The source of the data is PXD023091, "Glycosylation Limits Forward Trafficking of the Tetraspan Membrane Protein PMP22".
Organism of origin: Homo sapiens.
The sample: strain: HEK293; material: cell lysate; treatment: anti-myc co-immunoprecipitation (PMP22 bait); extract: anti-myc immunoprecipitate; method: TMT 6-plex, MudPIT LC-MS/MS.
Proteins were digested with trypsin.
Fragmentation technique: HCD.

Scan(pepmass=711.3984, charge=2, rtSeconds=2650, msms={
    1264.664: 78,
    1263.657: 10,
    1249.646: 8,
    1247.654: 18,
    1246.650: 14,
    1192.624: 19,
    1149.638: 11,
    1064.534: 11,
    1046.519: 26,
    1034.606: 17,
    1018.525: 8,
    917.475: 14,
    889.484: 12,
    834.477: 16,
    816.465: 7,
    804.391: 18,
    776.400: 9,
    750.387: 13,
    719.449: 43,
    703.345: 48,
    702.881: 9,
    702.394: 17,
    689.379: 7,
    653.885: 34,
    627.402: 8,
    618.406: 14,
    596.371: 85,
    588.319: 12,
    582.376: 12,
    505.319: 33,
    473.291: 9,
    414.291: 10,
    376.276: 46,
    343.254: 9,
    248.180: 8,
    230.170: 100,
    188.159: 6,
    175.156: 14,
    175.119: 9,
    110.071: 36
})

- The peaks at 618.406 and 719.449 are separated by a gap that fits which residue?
  The observed gap, 101.043, agrees with the residue mass of threonine (T), 101.048.

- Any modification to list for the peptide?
  Yes; a TMT 6/10/11-plex tag on K3 and a TMT 6/10/11-plex tag on K8.

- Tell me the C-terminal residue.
  Lysine, i.e. K.

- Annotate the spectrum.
  y_1 = 376.28, y_2 = 505.32, y_3 = 618.41, y_4 = 719.45, y_5 = 834.48, y_6++ = 596.37, y_7++ = 653.89, b_3 = 588.32, b_4 = 703.35, b_5 = 804.39, b_6 = 917.48, b_7 = 1046.52, y_5-H2O = 816.47, a_5 = 776.40, a_6 = 889.48, a_7 = 1018.53, precursor-H2O++ = 702.39, precursor-NH3++ = 702.88, internal DK[TMT6plex] = 473.29, tag ion = 230.17

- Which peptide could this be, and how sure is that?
  DDK[TMT6plex]DTIEK[TMT6plex] (confident)